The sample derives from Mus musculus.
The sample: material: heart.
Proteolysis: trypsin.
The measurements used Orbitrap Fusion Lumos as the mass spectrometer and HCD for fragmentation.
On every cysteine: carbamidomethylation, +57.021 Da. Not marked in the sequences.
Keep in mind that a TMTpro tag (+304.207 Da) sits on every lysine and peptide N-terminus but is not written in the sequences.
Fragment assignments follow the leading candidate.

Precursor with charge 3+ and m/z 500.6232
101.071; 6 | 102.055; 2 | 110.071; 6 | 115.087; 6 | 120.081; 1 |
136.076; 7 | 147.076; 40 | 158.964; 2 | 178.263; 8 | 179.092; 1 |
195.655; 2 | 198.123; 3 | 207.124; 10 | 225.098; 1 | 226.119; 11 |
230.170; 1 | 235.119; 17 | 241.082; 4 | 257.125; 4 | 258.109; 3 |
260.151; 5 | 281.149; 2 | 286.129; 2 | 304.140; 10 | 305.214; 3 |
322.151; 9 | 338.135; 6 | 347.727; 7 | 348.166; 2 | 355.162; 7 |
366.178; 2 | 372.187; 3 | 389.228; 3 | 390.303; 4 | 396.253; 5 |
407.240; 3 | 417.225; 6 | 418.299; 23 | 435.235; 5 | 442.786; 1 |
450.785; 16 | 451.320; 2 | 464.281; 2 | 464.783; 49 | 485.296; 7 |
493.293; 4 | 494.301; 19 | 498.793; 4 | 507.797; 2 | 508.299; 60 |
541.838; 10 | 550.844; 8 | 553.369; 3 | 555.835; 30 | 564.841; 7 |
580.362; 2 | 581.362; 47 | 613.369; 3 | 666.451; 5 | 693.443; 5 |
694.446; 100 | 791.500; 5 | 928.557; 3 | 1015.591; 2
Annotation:
Imm-Q: 101.071
Imm-H: 110.071
Imm-Y: 136.076
y1: 147.076
int. PQ-CO: 198.123
int. PH-CO: 207.124
int. HS: 225.098
int. PQ: 226.119
int. PH: 235.119
y2-H2O: 257.125
y2-NH3: 258.109
int. PHS-H2O: 304.140
whole tag: 305.214
int. PHS: 322.151
y3-NH3: 355.162
y3: 372.187
a1: 390.303
b1: 418.299
int. LPHS: 435.235
b5 2+: 464.783
b6 2+: 508.299
a2: 553.369
b7-H2O 2+: 555.835
b7 2+: 564.841
b2: 581.362
b8 2+: 613.369
a3: 666.451
b3: 694.446
b4: 791.500
b5: 928.557
b6: 1015.591
Assignment: IYLPHSLPQQ (prob. 99%)
PTMs: only the fixed ones
Chemical formula: C64[13C]7H111N15[15N]2O18
Theoretical neutral mass: 1498.8469 Da
Precursor mass error: +0.6 ppm
Observed mass: 1498.848 Da
Order not fixed by the main ion series: none